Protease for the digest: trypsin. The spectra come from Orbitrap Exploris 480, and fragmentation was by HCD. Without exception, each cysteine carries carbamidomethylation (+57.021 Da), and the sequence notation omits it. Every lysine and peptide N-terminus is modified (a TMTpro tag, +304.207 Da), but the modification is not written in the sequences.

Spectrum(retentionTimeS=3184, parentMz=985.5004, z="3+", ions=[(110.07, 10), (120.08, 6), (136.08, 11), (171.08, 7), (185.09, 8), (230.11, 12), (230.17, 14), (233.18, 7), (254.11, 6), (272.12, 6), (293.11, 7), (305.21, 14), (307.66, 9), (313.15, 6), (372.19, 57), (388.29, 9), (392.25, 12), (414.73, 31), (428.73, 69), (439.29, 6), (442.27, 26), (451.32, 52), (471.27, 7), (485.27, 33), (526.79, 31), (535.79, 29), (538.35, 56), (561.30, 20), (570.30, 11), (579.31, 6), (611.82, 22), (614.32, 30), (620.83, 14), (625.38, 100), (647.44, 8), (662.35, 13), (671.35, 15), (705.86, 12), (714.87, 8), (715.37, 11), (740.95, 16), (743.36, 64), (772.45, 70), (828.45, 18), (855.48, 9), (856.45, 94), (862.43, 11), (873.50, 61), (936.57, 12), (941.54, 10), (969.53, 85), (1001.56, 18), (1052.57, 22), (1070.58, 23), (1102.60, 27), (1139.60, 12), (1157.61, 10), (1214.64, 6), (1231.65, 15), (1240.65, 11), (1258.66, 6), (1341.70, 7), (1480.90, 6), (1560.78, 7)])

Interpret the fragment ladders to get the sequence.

For precursor m/z 985.5004 and charge 3+: neutral mass 2953.479 Da.

y series (read from the C-terminus; start 19.018, water plus a proton):
y1 451.32: +432.30 = K(+304.21)
y2 538.35: +87.03 = S
y3 625.38: +87.03 = S
y4 772.45: +147.07 = F
y5 873.50: +101.05 = T
y6 1001.56: +128.06 = Q
y7 1102.60: +101.04 = T
y8 1231.65: +129.05 = E
Subtracting the last y ion from MH+: 1722.84 = an unresolved gap

b ladder (N-terminus first), start = proton (1.007):
b1 442.27: +441.26 = H with the terminal +304.21
b3 614.32: +172.05 = a gap that fits D + G (order open)
b4 743.36: +129.04 = E
b5 856.45: +113.09 = L/I
b6 969.53: +113.08 = L/I
b7 1070.58: +101.05 = T
b8 1157.61: +87.03 = S
b9 1258.66: +101.05 = T
b 1560.78: +302.12 = an unresolved gap

Given the precursor mass, the b ion at 1560.78 and the y ion at 1231.65 break bonds that are 163.06 apart: Y

Together the steps give H{172.05}ELLTST{302.12}YETQTFSSK, with each open stretch written as its mass. Leu and Ile weigh the same, so both are written L.

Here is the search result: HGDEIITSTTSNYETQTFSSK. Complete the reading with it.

The gap of 172.05 is GD, calculated 172.048.
The gap of 302.12 is TSN, calculated 302.123.
The peptide's calculated mass is 2953.480 Da.

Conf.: 99%
Labelled peaks: 110.07 Imm-H, 120.08 Imm-F, 136.08 Imm-Y, 230.11 int. TQ, 293.11 int. YE, 305.21 intact tag, 307.66 b(3)++, 372.19 b(4)++, 428.73 b(5)++, 442.27 b(1)+, 451.32 y(1)+, 485.27 b(6)++, 526.79 b(7)-H2O++, 535.79 b(7)++, 538.35 y(2)+, 570.30 b(8)-H2O++, 579.31 b(8)++, 614.32 b(3)+, 620.83 b(9)-H2O++, 625.38 y(3)+, 671.35 b(10)-H2O++, 714.87 b(11)-H2O++, 715.37 a(4)+, 743.36 b(4)+, 772.45 y(4)+, 828.45 a(5)+, 855.48 y(5)-H2O+, 856.45 b(5)+, 862.43 b(13)++, 873.50 y(5)+, 941.54 a(6)+, 969.53 b(6)+, 1001.56 y(6)+, 1052.57 b(7)-H2O+, 1070.58 b(7)+, 1102.60 y(7)+, 1139.60 b(8)-H2O+, 1157.61 b(8)+, 1231.65 y(8)+, 1240.65 b(9)-H2O+, 1258.66 b(9)+, 1341.70 b(10)-H2O+, 1560.78 b(12)+